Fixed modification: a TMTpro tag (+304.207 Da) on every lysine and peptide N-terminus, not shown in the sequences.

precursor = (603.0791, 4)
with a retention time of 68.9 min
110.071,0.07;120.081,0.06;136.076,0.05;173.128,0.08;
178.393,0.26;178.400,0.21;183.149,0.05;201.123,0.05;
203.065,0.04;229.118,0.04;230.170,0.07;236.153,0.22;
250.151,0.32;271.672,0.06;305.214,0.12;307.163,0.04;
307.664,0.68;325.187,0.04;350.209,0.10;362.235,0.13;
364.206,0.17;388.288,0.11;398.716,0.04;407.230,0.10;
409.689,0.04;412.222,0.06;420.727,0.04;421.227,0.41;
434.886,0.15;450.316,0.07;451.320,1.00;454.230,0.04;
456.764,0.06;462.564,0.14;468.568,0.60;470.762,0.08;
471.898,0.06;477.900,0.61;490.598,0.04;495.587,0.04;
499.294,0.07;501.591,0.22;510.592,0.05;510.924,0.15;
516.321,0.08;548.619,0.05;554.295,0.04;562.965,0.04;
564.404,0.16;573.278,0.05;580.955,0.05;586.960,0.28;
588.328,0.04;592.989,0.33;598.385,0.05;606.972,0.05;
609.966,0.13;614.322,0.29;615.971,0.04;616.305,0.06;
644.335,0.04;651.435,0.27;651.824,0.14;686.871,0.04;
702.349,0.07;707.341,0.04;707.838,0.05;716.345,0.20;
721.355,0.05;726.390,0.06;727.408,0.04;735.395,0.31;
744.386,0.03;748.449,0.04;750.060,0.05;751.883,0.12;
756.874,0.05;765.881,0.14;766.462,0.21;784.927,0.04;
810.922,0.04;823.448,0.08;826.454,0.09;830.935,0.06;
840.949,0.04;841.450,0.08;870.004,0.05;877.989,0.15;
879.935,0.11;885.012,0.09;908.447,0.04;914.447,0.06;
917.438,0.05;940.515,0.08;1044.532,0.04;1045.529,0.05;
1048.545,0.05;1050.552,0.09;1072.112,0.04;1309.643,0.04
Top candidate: GHDLNVPLNEVIDSLK with a calcium ion in place of two protons (+37.947 Da); the site is not settled
Chance of being right: 90%
Lower-ranked matches: n/a
Protein's organism: Saccharomyces cerevisiae; Measured neutral mass: 2408.287 Da
Fragment ions: imm(H) = 110.071, internal-SL-28 = 173.128, internal-SL = 201.123, internal-DS = 203.065, internal-DL = 229.118, b(2)^2 = 250.151, intact tag = 305.214, b(3)^2 = 307.664, internal-PLN = 325.187, b(1) = 362.235, b(4)^2 = 364.206, b(5)-18^2 = 412.222, b(5)^2 = 421.227, y(1) = 451.320, b(6)^2 = 470.762, b(2) = 499.294, y(2) = 564.404, b(3) = 614.322, y(3) = 651.435, y(9)^2 = 686.871, b(10)-18^2 = 707.341, b(10)-17^2 = 707.838, b(10)^2 = 716.345, y(10)-18^2 = 726.390, b(4) = 727.408, y(10)^2 = 735.395, y(4)-18 = 748.449, b(11)-18^2 = 756.874, b(11)^2 = 765.881, y(4) = 766.462, y(11)^2 = 784.927, b(5) = 841.450, b(13)^2 = 879.935, b(14)-18^2 = 914.447, b(6) = 940.515

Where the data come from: The biological source of the sample is Saccharomyces cerevisiae. The study profiles proteome and phosphoproteome changes during S-phase progression and mitotic arrest in budding yeast. Triplicate cultures were synchronized in G1 with alpha factor and released into fresh medium (harvested at 30 and 40 min, early and late S-phase) or into nocodazole (harvested at 90 min, mitotic arrest). Samples were multiplexed with TMT isobaric tags. Sample details: strain: W303; material: cells; genotype: wild type; medium: YEPD (yeast extract, peptone, glucose); method: TMT isobaric labelling. The peptides result from digestion with trypsin. Method used for fragmentation: HCD.